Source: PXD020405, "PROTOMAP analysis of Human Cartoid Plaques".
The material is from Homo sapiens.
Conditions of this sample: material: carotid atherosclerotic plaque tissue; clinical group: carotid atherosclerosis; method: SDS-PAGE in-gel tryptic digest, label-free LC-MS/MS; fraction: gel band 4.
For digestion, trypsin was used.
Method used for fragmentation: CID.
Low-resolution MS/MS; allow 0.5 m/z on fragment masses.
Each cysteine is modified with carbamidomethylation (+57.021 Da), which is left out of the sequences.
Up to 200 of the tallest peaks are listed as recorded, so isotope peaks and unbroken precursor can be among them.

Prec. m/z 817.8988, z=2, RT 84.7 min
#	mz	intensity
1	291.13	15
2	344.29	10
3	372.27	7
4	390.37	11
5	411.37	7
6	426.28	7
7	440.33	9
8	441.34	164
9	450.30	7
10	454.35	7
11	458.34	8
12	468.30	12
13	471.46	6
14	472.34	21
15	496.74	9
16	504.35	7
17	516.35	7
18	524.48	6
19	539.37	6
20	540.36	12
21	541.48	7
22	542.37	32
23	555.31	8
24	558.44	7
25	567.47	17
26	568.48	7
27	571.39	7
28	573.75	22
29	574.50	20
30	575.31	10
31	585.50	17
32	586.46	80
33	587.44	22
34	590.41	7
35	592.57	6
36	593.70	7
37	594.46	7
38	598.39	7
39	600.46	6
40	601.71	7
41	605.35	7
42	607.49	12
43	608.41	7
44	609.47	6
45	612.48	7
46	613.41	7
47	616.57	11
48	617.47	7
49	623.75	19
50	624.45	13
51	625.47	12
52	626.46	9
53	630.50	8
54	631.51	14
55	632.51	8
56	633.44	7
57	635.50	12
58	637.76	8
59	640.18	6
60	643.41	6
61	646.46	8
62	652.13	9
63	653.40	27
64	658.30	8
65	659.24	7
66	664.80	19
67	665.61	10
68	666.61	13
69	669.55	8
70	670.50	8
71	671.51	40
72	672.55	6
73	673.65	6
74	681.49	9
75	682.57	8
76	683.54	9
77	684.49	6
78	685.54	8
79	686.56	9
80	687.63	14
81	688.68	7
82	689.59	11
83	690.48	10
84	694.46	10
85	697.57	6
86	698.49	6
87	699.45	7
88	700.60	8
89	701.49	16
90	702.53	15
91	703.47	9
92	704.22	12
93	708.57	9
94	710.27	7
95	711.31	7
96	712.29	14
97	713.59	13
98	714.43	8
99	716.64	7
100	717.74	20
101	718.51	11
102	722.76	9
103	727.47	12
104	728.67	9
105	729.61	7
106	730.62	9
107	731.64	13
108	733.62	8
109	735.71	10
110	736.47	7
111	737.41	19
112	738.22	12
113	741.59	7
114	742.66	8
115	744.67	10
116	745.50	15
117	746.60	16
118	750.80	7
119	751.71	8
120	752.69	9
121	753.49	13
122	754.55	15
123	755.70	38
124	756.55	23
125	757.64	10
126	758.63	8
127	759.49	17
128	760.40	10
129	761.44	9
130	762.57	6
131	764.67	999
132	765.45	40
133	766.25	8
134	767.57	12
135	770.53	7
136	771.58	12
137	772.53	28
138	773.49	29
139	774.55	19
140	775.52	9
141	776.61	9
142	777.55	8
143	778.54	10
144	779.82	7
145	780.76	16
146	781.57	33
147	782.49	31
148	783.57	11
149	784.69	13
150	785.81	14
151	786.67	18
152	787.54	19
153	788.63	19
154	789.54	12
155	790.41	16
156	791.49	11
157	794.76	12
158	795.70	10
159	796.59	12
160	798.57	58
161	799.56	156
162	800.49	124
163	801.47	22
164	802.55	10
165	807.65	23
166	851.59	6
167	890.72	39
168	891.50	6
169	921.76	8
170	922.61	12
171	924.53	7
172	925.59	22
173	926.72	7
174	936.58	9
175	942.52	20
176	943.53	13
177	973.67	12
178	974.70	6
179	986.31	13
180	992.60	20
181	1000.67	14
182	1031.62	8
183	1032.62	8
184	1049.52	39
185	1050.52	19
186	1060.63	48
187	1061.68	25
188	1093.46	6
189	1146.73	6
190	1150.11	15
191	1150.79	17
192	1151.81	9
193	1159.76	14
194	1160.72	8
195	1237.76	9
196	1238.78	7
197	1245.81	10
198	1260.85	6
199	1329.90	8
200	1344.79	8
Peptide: TP[Oxidation]CTVSCNIPVVSGK, long shot, 35%
Marked peaks: 472.34 [y(5)-NH3], 586.46 [y(6)], 587.44 [y(6) isotope], 1049.52 [b(9)], 1050.52 [b(9) isotope], 1060.63 [y(10)], 1061.68 [y(10) isotope]